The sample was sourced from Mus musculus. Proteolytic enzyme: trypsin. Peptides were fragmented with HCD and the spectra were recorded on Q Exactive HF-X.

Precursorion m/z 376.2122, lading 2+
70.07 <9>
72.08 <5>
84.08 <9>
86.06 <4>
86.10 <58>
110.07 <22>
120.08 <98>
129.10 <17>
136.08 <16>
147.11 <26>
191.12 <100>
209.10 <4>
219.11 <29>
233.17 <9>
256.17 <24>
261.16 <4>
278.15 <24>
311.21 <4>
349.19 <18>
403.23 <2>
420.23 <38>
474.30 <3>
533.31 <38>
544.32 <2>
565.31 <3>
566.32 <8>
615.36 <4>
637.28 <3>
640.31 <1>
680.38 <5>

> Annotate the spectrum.
147.11 (y(1)); 278.15 (y(2)); 349.19 (y(3)); 420.23 (y(4)); 533.31 (y(5)); 680.38 (y(6)); 219.11 (b(2)); 403.23 (b(4)); 129.10 (y(1)-H2O); 191.12 (a(2)); 233.17 (int FI-CO); 256.17 (int IAA); 261.16 (int FI); 84.08 (imm K-NH3); 86.10 (imm L/I); 120.08 (imm F)

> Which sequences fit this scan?
#1 AFIAAMK (confidence 0.99)

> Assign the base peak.
The ion a(2) accounts for m/z 191.12: the first 2 residues (AF), charge 1+, minus CO.

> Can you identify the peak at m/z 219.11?
mz=219.11; ion=b(2); description=the first 2 residues (AF), charge 1+

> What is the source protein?
sn-1-specific diacylglycerol lipase ABHD11 (Abhd11, Q8K4F5), residues 171 to 177 (other genes whose proteins hold it: 1).

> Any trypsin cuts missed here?
No, none.